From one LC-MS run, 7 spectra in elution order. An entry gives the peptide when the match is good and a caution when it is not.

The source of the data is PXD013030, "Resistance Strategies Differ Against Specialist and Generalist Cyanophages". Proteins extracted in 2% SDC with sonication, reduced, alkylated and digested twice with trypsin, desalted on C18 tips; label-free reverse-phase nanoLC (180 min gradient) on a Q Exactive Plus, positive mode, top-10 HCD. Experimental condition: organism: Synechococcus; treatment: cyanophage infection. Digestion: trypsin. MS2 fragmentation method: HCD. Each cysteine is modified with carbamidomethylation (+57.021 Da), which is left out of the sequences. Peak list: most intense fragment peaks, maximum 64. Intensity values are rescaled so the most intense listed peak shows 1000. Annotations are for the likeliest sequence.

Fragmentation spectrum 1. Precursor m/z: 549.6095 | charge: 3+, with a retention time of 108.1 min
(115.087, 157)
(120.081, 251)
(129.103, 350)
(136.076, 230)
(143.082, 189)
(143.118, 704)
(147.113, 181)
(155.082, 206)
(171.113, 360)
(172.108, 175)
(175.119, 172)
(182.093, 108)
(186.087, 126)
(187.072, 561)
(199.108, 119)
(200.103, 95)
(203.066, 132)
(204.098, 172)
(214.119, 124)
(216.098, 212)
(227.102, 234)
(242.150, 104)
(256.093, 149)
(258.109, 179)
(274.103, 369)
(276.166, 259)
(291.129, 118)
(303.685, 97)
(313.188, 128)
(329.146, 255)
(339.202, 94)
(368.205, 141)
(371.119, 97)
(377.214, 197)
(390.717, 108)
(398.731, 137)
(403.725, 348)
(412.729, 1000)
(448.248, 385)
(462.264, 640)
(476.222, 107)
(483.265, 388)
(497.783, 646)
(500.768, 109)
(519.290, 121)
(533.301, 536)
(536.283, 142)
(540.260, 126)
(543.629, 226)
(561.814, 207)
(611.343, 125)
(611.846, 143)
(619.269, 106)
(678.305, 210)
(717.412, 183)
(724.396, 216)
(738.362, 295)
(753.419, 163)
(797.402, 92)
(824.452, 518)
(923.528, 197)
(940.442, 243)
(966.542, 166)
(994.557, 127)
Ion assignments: 136.076 is imm Y, 143.118 is a2+, 171.113 is b2+, 175.119 is y1+, 276.166 is y2+, 678.305 is y6+, 738.362 is y13++, 940.442 is y8+
Top candidate: AVGIEHVYVATDDTR selected as M+1
Conf.: 0.40

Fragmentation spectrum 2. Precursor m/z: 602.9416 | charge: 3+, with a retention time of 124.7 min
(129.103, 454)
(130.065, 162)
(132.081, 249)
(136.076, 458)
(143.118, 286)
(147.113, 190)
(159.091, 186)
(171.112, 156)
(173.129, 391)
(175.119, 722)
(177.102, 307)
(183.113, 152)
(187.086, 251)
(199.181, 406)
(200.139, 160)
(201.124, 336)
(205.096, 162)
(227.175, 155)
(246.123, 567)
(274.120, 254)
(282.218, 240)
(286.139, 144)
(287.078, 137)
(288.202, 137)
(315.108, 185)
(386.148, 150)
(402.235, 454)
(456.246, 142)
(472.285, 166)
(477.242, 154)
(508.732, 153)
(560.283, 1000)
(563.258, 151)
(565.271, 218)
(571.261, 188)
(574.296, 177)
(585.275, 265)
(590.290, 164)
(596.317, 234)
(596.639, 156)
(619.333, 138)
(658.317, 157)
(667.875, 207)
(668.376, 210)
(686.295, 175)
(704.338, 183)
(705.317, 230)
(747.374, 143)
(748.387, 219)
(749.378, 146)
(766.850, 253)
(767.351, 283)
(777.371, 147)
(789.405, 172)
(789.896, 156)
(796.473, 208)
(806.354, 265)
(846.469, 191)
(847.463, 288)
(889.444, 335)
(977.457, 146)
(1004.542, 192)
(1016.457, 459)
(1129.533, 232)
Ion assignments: 159.091 is imm W, 175.119 is y1+, 246.123 is a2+, 274.120 is b2+, 508.732 is y9++, 565.271 is y10++, 658.317 is y12++, 766.850 is y14++, 767.351 is y14++ isotope, 1016.457 is y9+, 1129.533 is y10+
Top candidate: SWGCSVIGMTNHTEAR selected as M+1
Conf.: 0.60

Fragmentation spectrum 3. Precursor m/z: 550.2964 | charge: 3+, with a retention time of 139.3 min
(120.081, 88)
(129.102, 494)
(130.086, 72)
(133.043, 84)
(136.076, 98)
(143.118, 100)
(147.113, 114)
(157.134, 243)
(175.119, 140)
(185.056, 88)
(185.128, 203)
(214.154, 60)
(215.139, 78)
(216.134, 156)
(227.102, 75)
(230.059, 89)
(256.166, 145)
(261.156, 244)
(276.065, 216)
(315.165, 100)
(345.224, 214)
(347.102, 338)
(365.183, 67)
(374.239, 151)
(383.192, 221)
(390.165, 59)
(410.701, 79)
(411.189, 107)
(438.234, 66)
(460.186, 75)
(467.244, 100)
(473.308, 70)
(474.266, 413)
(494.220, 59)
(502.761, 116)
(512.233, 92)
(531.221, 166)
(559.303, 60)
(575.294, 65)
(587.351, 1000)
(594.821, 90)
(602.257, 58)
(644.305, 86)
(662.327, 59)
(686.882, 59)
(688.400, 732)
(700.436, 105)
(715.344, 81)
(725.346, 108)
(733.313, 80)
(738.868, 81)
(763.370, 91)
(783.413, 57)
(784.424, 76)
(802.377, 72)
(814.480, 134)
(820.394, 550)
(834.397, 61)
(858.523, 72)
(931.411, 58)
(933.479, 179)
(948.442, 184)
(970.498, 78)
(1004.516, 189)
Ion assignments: 136.076 is imm Y, 175.119 is y1+, 216.134 is b2+, 345.224 is y3+, 390.165 is int(PEY), 474.266 is y4+, 587.351 is y5+, 594.821 is y10-H2O++, 700.436 is y6+, 733.313 is int(PEYTQN), 814.480 is y7+, 834.397 is b7+, 931.411 is b8-NH3+, 948.442 is b8+
Top candidate: SKPEYTQNILEGLR selected as M+1
Conf.: 0.99
Modified residues: none
Residues the ladder does not order: S1-K2, P3-Q7, G12-L13

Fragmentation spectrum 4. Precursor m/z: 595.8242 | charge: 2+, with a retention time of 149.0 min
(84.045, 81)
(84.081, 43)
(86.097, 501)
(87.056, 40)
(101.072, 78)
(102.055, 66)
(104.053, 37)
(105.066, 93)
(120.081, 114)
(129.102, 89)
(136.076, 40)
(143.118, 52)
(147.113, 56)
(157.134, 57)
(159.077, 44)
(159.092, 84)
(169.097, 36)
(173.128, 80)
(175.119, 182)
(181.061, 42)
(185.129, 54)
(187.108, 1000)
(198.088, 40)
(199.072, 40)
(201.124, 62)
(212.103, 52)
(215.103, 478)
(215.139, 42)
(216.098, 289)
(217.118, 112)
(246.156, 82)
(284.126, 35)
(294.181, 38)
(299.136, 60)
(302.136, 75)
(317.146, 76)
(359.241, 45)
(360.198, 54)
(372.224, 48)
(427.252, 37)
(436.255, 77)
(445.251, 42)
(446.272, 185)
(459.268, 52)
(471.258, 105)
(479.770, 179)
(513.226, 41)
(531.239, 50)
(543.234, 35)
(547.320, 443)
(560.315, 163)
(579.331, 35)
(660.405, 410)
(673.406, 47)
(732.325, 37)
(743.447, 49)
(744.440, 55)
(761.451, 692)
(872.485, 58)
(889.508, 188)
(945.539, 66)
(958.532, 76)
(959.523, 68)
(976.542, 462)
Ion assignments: 84.045 is imm Q-NH3, 86.097 is imm L/I, 101.072 is imm Q, 157.134 is int(LA-CO), 173.128 is int(SL-CO), 175.119 is y1+, 185.129 is int(LA), 187.108 is a2+, 198.088 is int(SQ-H2O), 201.124 is int(SL), 215.103 is b2+, 215.139 is int(TL), 216.098 is int(SQ), 246.156 is y2+, 284.126 is b3-H2O+, 299.136 is int(SQT-H2O), 302.136 is b3+, 317.146 is int(SQT), 359.241 is y3+, 372.224 is y7-H2O++, 436.255 is y8-H2O++, 446.272 is y4+, 479.770 is y9-H2O++, 513.226 is b5-H2O+, 531.239 is b5+, 547.320 is y5+, 660.405 is y6+, 743.447 is y7-H2O+, 761.451 is y7+, 872.485 is y8-NH3+, 889.508 is y8+, 958.532 is y9-H2O+, 959.523 is y9-NH3+, 976.542 is y9+
Top candidate: DVSQTLTSLAR
Conf.: 0.99
Modified residues: none
Error: +3.0 ppm
Residues the ladder does not order: D1-V2

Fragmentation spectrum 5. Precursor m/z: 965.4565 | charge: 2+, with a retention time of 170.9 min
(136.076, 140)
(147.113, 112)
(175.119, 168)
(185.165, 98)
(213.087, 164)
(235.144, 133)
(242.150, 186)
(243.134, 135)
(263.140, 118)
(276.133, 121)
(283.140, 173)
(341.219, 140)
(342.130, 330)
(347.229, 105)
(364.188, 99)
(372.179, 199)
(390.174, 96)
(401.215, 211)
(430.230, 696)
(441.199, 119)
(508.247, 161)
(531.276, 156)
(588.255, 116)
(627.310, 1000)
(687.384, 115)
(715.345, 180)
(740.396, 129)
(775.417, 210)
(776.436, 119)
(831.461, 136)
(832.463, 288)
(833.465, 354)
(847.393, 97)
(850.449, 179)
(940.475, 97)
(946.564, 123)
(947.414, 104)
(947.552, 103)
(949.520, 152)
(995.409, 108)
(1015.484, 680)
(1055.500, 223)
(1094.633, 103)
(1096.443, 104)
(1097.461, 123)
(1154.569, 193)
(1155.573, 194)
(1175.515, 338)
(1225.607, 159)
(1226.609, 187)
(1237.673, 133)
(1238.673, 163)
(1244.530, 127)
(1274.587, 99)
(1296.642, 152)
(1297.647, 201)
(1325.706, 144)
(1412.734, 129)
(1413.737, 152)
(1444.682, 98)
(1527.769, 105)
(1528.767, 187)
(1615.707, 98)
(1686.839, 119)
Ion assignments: no ion series assigned
Top candidate: not identified

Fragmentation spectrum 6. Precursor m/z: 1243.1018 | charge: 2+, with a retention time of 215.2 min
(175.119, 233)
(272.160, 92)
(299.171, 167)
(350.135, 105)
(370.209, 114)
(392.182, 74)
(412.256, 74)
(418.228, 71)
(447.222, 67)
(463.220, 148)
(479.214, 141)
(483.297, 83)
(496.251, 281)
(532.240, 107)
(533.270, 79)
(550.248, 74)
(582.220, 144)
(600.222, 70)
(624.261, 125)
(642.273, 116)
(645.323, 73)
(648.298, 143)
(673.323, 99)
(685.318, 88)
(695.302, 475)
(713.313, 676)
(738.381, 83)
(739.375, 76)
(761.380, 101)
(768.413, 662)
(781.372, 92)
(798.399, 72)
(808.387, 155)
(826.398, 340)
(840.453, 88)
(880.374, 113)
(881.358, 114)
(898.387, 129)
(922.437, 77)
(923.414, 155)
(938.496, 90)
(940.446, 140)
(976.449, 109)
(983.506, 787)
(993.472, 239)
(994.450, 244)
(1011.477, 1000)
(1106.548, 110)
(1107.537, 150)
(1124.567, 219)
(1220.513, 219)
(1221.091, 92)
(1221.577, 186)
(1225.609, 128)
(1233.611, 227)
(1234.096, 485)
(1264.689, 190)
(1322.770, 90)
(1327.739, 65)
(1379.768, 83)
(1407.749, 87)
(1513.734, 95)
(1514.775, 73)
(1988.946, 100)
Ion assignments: 175.119 is y1+, 496.251 is y4+, 738.381 is y6+, 768.413 is y13++, 938.496 is y8+, 983.506 is y17++, 1106.548 is y19++, 1220.513 is b11+, 1234.096 is parent-NH3++, 1264.689 is y11+, 1988.946 is b18+
Top candidate: ANSMDIAMDRDNLVTVIESAYR selected as M+1
Conf.: 0.90
Modified residues: none
Residues the ladder does not order: A1-S3, M4-D5, I6-D9, R10-D11, N12-V14, T15-V16, I17-E18, S19-Y21

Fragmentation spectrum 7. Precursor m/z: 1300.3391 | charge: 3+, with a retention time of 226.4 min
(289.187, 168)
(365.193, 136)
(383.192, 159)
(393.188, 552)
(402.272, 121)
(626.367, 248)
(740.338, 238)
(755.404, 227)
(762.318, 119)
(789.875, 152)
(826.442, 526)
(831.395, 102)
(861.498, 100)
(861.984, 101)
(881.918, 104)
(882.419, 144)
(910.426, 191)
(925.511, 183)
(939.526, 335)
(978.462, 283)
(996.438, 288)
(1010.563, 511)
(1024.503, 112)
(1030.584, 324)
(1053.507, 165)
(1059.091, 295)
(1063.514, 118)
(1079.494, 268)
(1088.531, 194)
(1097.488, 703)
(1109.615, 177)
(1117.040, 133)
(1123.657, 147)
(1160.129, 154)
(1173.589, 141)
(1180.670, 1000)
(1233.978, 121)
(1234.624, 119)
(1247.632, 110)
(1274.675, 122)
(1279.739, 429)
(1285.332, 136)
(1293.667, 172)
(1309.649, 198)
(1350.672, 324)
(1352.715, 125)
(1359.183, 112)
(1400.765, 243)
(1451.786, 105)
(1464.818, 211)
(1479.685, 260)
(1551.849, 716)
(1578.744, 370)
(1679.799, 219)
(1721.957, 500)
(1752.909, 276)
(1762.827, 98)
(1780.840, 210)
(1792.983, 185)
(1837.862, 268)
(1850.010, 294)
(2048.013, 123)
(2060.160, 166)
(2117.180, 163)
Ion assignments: 289.187 is y3+, 365.193 is a4+, 383.192 is int(PGVE), 393.188 is b4+, 402.272 is y4+, 626.367 is y6+, 740.338 is b14++, 755.404 is y7+, 789.875 is b15++, 826.442 is y8+, 831.395 is b16-H2O++, 881.918 is b17-H2O++, 882.419 is b17-H2O++ isotope, 910.426 is b18-H2O++, 925.511 is y20++, 939.526 is y9+, 996.438 is b9+, 1010.563 is y10+, 1024.503 is b20++, 1030.584 is y22++, 1059.091 is y23++, 1088.531 is b22++, 1097.488 is b10+, 1109.615 is y24++, 1117.040 is b23++, 1123.657 is y11+, 1160.129 is y25++, 1173.589 is b24++, 1180.670 is y12+, 1279.739 is y13+, 1293.667 is parent-H2O+++, 1309.649 is b27++, 1350.672 is b28-NH3++, 1359.183 is b28++, 1400.765 is y30++, 1464.818 is y15+, 1479.685 is b14+, 1551.849 is y16+, 1578.744 is b15+, 1679.799 is b16+, 1721.957 is y18+, 1752.909 is y36++, 1762.827 is b17-H2O+, 1780.840 is b17+, 1792.983 is y19+, 1837.862 is b18+, 1850.010 is y20+, 2048.013 is b20+, 2060.160 is y22+, 2117.180 is y23+
Top candidate: TPGHPETFETPGVEVTTGPLGAGISNAVGLAIAESHLAAK selected as M+2
Conf.: 0.99
Modified residues: none
Residues the ladder does not order: T1-H4, P5-E9, P11-E14, P19-L20, N26-A27, S35-H36, A38-K40